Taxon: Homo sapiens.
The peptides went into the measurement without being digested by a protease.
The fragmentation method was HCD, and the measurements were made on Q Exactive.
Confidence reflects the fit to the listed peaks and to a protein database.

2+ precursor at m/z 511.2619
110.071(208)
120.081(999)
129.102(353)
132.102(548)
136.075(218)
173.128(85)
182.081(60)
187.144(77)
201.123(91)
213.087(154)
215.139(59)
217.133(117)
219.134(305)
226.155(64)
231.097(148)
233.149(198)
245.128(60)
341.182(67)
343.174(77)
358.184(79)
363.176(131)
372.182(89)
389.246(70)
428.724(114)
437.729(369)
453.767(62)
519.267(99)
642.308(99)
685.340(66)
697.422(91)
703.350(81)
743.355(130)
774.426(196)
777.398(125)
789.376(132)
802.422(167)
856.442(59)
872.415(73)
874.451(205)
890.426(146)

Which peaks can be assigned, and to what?
132.102 = y1 +I, 233.149 = y2 +T, 777.398 = y7, 874.451 = y8 +P, 437.729 = y8^2, 245.128 = b2 +FP, 789.376 = b7, 890.426 = b8 +T, 215.139 = y2-H2O, 856.442 = y8-H2O, 428.724 = y8-H2O^2, 872.415 = b8-H2O, 217.133 = a2, 213.087 = int. PD, 231.097 = int. TE, 341.182 = int. PDK, 642.308 = int. PDKTEA, 120.081 = F immonium

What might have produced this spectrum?
FPDKTEATI - 0.95